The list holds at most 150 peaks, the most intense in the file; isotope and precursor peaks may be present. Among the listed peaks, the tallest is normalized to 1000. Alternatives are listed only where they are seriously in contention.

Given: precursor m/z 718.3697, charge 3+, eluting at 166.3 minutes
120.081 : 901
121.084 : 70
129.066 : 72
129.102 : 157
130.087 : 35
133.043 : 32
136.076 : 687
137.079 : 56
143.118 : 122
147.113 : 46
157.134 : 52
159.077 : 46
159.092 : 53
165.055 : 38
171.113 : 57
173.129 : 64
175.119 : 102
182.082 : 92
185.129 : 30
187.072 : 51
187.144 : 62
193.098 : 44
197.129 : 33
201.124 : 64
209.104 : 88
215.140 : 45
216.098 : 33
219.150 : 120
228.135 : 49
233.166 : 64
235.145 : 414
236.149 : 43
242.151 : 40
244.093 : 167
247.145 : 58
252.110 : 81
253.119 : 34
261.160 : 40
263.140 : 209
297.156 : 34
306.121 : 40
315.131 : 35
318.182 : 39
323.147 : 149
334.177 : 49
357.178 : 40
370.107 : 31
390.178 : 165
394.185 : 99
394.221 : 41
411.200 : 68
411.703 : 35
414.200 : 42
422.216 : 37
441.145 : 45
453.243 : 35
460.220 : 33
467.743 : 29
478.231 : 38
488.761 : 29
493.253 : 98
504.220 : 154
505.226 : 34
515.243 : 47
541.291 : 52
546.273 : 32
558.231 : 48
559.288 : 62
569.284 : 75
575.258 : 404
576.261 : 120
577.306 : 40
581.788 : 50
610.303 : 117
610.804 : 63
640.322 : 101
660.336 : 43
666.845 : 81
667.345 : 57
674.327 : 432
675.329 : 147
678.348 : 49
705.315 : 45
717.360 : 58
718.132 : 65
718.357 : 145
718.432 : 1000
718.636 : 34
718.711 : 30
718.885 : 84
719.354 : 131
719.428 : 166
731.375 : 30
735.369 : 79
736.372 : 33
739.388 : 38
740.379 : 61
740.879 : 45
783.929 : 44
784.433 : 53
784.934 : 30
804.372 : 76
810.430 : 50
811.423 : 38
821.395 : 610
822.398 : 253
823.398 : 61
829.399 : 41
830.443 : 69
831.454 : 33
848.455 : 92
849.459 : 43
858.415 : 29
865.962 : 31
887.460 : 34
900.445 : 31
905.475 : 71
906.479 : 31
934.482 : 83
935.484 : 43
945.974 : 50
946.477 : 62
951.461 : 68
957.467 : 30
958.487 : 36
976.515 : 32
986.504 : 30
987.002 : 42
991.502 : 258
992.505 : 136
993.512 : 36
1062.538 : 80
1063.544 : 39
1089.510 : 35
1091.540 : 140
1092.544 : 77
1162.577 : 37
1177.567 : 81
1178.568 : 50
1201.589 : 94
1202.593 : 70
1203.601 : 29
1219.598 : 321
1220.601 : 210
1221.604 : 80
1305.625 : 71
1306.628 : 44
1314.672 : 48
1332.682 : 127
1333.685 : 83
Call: YVAGSVTGLGADAGLFVANHAY [99%]
Elemental formula: C98H145N25O30 | Error: +13.2 ppm | Explained intensity: 71% | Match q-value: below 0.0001 | Protein match: Fructose-bisphosphate aldolase (778467, A0A8R2DMD5) | Precursor neutral mass: 2152.087 Da
Assignments:
| m/z | ion |
|---|---|
| 120.081 | imm. F |
| 136.076 | imm. Y |
| 821.395 | y7 |
| 674.327 | y6 |
| 235.145 | a2 |
| 575.258 | y5 |
| 1219.598 | b14 |
| 991.502 | y9 |
| 822.398 | y7+i |
| 1220.601 | b14+i |
| 263.140 | b2 |
| 244.093 | int. GAD |
| 390.178 | y3 |
| 504.220 | y4 |
| 323.147 | int. ANH |
| 675.329 | y6+i |
| 718.357 | prec^3 |
| 1091.540 | b12 |
| 992.505 | y9+i |
| 1332.682 | b15 |
| 143.118 | int. VA-CO |
| 219.150 | int. FV-CO |
| 576.261 | y5+i |
| 394.185 | int. ANHA |
| 1201.589 | b14-H2O |
| 848.455 | b9 |
| 182.082 | y1 |
| 209.104 | int. HA |
| 1333.685 | b15+i |
| 934.482 | y8 |
| 252.110 | int. NH |
| 1177.567 | y11 |
| 1221.604 | b14+2i |
| 1062.538 | y10 |
| 735.369 | b8 |
| 1092.544 | b12+i |
| 804.372 | y7-NH3 |
| 129.066 | int. AG |
| 905.475 | b10 |
| 1305.625 | y13 |
| 121.084 | imm. F+i |
| 1202.593 | b14-H2O+i |
| 830.443 | b9-H2O |
| 411.200 | y7^2 |
| 173.129 | int. VT-CO |
| 201.124 | int. VT |
| 233.166 | int. LF-CO |
| 559.288 | b6-H2O |
| 946.477 | y20^2+i |
| 823.398 | y7+2i |
| 247.145 | int. FV |
| 171.113 | int. VA |
| 137.079 | imm. Y+i |
| 187.072 | int. AD |
| 1178.568 | y11+i |
| 945.974 | y20^2 |
| 678.348 | b7 |
| 228.135 | int. VAG |
| 334.177 | b3 |
| 1314.672 | b15-H2O |
| 558.231 | y5-NH3 |
| 159.077 | int. TG |
| 1306.628 | y13+i |
| 660.336 | b7-H2O |
| 849.459 | b9+i |
| 236.149 | a2+i |
| 935.484 | y8+i |
| 987.002 | y21-NH3^2 |
| 242.151 | int. LGA |
| 261.160 | int. LF |
| 357.178 | int. LGAD |
| 318.182 | int. GLF |
| 1063.544 | a12 |
| 478.231 | b5 |
| 1162.577 | b13 |
| 422.216 | int. VANH |
| 993.512 | y9+2i |
| 315.131 | int. GADA |
| 411.703 | y7^2+i |
| 505.226 | y4+i |
| 253.119 | y2 |
| 887.460 | b10-H2O |
| 460.220 | b5-H2O |
| 831.454 | b9-H2O+i |
| 216.098 | int. AGS |
| 736.372 | b8+i |
| 976.515 | b11 |
| 906.479 | b10+i |
| 986.504 | b21^2 |
| 1203.601 | b14-H2O+2i |
| 467.743 | y8^2 |

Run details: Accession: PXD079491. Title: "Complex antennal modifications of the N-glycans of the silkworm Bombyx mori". Species: Bombyx mori. Experimental condition: extract: HILIC glycopeptide enrichment, trypsin in-solution digest. The enzyme used for digestion was trypsin. Fragmentation: HCD; instrument: Q Exactive HF.